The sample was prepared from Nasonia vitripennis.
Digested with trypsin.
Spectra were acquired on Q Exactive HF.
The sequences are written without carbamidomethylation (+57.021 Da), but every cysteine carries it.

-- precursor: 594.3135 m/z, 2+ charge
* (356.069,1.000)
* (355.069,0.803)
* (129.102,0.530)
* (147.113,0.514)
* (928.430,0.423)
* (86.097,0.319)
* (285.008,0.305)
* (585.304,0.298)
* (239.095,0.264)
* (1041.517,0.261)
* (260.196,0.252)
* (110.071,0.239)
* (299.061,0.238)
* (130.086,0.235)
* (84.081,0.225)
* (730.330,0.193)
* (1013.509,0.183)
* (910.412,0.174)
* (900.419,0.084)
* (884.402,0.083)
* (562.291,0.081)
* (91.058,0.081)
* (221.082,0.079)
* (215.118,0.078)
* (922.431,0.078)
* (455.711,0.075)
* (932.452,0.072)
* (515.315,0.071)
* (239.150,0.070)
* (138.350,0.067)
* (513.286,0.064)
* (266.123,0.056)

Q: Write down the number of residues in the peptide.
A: Residue count: 10.

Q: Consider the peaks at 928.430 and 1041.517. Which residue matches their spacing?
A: Delta = 113.087; match: leucine or isoleucine (L/I) (residue mass 113.084).

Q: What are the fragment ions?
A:
- y1, 147.113
- y2, 260.196
- y5, 515.315
- y8, 932.452
- b6, 730.330
- b8, 928.430
- b9, 1041.517
- y1-H2O, 129.102
- y1-NH3, 130.086
- b2-NH3, 239.150
- b8-H2O, 910.412
- b8-H2O^2, 455.711
- precursor-H2O^2, 585.304
- imm K-NH3, 84.081
- imm L/I, 86.097

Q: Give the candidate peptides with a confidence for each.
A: VREQCGPTLK
Chance of being right: 99%

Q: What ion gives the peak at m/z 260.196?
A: Peak at m/z 260.196, assigned y2: the last 2 residues (LK), charge 1+.

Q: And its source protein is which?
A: Bacterial surface antigen (D15) domain-containing protein (A0A7M7GK82), residues 268 to 277 (not unique: other genes encoding it, 1).

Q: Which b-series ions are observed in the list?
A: b6, b8 and b9.